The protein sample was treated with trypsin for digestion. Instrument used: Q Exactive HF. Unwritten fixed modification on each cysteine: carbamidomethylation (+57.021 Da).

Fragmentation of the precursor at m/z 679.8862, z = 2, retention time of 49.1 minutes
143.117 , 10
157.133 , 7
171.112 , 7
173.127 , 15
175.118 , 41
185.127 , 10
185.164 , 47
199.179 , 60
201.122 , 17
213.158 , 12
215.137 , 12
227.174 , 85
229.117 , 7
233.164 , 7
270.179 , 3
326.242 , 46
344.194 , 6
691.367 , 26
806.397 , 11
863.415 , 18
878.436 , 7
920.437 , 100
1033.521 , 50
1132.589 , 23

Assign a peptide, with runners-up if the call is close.
LIVIGGDGSLTGTR, 99%

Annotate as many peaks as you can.
175.12: y1 +R, 691.37: y7, 806.40: y8 +D, 863.42: y9 +G, 920.44: y10 +G, 1033.52: y11 +I, 1132.59: y12 +V, 227.17: b2 +LI, 326.24: b3 +V, 199.18: a2, 143.12: internal-IG-28, 171.11: internal-IG, 173.13: internal-SL-28, 185.16: internal-IV-28, 201.12: internal-SL, 213.16: internal-IV, 215.14: internal-LT, 270.18: internal-VIG

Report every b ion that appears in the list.
b2 and b3.

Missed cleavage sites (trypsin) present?
None.

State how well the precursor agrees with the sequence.
The calculated m/z equals 679.8855; accordingly, the error equals +1.0 ppm.

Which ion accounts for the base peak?
It is y10 at m/z 920.437: the last 10 residues (GGDGSLTGTR), charge 1+.